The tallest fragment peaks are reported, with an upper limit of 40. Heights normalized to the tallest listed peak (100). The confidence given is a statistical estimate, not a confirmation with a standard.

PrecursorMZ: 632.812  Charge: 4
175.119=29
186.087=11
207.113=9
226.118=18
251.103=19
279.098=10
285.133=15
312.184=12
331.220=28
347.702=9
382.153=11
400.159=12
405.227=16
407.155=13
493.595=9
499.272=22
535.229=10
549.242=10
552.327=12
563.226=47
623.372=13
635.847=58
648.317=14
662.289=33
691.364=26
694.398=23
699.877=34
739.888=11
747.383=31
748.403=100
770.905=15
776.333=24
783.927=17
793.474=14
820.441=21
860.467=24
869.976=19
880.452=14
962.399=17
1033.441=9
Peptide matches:
1. HFDYVNADAPQGGTLTLANPDRR - high, 99%
PTMs: none
Molecular formula: C109H166N34O36
Theoretical neutral mass: 2527.2204 Da
Intensity explained: 69%
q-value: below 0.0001
Protein: ABC superfamily transporter subunit (Periplasmic-binding component) (yejA, Q1LLF1)
Location: 93-115
Precursor neutral mass: 2527.219 Da
Ion assignments:
- 175.119: y(1)
- 331.220: y(2)
- 405.227: y(11)+++
- 635.847: y(12)++
- 699.877: y(13)++
- 748.403: y(14)++
- 499.272: y(14)+++
- 783.927: y(15)++
- 285.133: b(2)
- 400.159: b(3)
- 563.226: b(4)
- 662.289: b(5)
- 776.333: b(6)
- 962.399: b(8)
- 1033.441: b(9)
- 691.364: y(13)-NH3++
- 739.888: y(14)-NH3++
- 382.153: b(3)-H2O
- 535.229: a(4)
- 186.087: internal NA
- 226.118: internal PQ
- 251.103: internal DY-CO
- 279.098: internal DY

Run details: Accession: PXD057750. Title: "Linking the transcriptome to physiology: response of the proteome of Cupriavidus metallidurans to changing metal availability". Material from Cupriavidus metallidurans CH34 was analysed. Recorded for this sample: medium: Tris-buffered mineral salt medium with sodium gluconate. Digestion protease: trypsin. The measurements used Orbitrap Exploris 480 as the mass spectrometer and HCD for fragmentation.